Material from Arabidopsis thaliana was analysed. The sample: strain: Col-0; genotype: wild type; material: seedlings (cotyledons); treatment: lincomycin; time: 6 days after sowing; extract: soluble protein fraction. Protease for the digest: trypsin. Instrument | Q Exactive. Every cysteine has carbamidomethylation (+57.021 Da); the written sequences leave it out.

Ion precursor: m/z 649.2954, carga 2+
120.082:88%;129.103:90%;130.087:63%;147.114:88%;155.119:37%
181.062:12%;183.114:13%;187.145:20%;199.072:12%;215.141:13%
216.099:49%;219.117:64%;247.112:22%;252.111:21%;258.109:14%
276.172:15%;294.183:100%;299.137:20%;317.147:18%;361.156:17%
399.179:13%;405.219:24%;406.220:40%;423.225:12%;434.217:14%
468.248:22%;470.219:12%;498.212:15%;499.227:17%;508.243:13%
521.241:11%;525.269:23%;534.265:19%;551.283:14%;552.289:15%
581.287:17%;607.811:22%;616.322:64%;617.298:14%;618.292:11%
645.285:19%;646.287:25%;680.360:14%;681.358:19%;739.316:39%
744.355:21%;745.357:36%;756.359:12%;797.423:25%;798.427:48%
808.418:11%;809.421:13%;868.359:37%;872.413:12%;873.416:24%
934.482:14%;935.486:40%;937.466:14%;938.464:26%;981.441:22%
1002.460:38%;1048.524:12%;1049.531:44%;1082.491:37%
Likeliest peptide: SQTLESMDCVK [0.99]
Mods: only the fixed ones
Calculated monoisotopic mass: 1296.5690 Da
Explained intensity: 28%
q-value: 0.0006
Measured neutral mass: 1296.576 Da
Order taken from the database: S1-Q2, S6-M7, D8-V10
Annotation: 147.114 (y1) | 521.241 (y4) | 739.316 (y6) | 868.359 (y7) | 981.441 (y8) | 1082.491 (y9) | 216.099 (b2) | 317.147 (b3) | 129.103 (y1-18) | 130.087 (y1-17) | 361.156 (y6-18^2) | 199.072 (b2-17) | 299.137 (b3-18)